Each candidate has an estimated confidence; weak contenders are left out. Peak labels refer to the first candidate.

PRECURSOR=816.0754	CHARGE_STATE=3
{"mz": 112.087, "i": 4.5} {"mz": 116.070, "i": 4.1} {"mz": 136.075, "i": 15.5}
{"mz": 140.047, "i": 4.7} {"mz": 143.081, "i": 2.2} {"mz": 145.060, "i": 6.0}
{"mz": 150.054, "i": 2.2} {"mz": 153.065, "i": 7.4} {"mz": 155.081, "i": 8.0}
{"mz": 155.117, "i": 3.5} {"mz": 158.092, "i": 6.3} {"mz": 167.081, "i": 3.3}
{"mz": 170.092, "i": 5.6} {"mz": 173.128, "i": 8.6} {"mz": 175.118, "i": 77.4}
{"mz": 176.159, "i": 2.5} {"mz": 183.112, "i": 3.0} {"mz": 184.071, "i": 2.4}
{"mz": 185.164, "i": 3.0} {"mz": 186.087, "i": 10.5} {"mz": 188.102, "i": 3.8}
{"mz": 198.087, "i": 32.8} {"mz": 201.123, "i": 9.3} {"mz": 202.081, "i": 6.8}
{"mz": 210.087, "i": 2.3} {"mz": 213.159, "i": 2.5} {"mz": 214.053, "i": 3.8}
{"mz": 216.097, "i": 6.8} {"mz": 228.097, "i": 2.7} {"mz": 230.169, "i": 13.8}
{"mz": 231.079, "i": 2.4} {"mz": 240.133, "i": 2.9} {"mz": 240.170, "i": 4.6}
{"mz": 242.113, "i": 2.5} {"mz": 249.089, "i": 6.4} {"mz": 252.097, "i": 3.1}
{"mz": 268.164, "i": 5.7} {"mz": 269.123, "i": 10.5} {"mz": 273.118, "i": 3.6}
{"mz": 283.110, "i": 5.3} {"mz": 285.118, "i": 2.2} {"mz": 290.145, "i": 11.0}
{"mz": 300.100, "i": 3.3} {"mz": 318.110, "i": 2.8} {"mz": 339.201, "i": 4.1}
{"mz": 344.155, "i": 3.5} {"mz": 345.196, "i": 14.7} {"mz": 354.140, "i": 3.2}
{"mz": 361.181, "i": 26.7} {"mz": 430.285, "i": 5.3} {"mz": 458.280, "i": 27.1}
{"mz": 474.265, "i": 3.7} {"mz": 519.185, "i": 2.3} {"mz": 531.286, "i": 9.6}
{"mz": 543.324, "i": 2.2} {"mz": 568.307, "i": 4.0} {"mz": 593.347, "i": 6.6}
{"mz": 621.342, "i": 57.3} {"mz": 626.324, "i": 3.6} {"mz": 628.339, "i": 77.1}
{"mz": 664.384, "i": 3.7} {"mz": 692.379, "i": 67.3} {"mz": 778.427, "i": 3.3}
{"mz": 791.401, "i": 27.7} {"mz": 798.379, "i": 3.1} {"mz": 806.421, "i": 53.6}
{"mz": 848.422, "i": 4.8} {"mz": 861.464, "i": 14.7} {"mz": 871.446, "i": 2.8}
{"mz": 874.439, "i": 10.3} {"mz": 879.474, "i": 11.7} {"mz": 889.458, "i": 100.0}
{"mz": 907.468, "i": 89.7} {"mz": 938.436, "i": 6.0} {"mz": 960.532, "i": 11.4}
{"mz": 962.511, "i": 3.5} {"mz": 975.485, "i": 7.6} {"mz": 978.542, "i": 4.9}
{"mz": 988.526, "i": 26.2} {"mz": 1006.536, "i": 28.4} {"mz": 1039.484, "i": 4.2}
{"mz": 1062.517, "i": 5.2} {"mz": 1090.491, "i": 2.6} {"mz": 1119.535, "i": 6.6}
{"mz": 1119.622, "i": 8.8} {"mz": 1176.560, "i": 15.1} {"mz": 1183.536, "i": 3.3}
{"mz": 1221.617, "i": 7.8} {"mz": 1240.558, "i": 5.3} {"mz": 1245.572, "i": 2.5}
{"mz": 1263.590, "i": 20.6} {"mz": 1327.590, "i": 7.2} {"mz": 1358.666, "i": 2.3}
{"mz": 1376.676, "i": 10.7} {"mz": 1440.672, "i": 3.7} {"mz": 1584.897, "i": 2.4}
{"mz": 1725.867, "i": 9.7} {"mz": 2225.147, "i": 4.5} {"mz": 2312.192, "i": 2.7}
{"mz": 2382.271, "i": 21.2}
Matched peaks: 889.46 [b6-H2O] | 907.47 [b6] | 175.12 [y1] | 628.34 [y6] | 692.38 [b4] | 621.34 [b3] | 806.42 [b5] | 198.09 [NT-H2O internal] | 1006.54 [b7] | 791.40 [y7] | 458.28 [b2] | 361.18 [y3] | 988.53 [b7-H2O] | 1263.59 [y13-CH4SO] | 136.08 [Imm-Y] | 1176.56 [y12-CH4SO] | 345.20 [b1] | 230.17 [tag ion] | 879.47 [a6] | 290.15 [y2] | 1376.68 [y14-CH4SO] | 186.09 [AN internal] | 874.44 [y8-CH4SO] | 531.29 [y5] | 201.12 [TV internal] | 1119.62 [b8] | 173.13 [TV-CO internal] | 155.08 [PG internal] | 975.49 [y9-CH4SO] | 1327.59 [y13] | 202.08 [SGG internal] | 216.10 [NT internal] | 1119.54 [y11-CH4SO] | 593.35 [a3] | 249.09 [TM[Oxidation] internal] | 158.09 [y1-NH3] | 145.06 [SG internal] | 938.44 [y8] | 268.16 [PGI internal] | 430.29 [a2] | 1240.56 [y12] | 1062.52 [y10-CH4SO] | 978.54 [a7] | 112.09 [Imm-R-NH3] | 1039.48 [y9] | 339.20 [PGIA internal] | 188.10 [NT-CO internal] | 1440.67 [y14] | 664.38 [a4] | 474.27 [y4] | 273.12 [y2-NH3] | 344.16 [y3-NH3] | 1183.54 [y11] | 778.43 [a5] | 183.11 [TV-H2O internal] | 185.16 [VL-CO internal] | 213.16 [VL internal] | 184.07 [SGG-H2O internal] | 231.08 [TM[Oxidation]-H2O internal]
Likeliest peptide: [TMT6plex]-DLYANTVLSGGSTM[Oxidation]YPGIADR
Confidence in the match: confident
Mods: a TMT 6/10/11-plex tag on the N-terminus and oxidation on M14; Formula: C103[13C]4H169N26[15N]O36S; Theoretical neutral mass: 2445.2049 Da; Matched intensity: 84%; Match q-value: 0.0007

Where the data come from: The sample was obtained from Nematostella vectensis. Experimental condition: material: decellularized mesoglea (extracellular matrix). Protease: trypsin. Instrument: Q Exactive.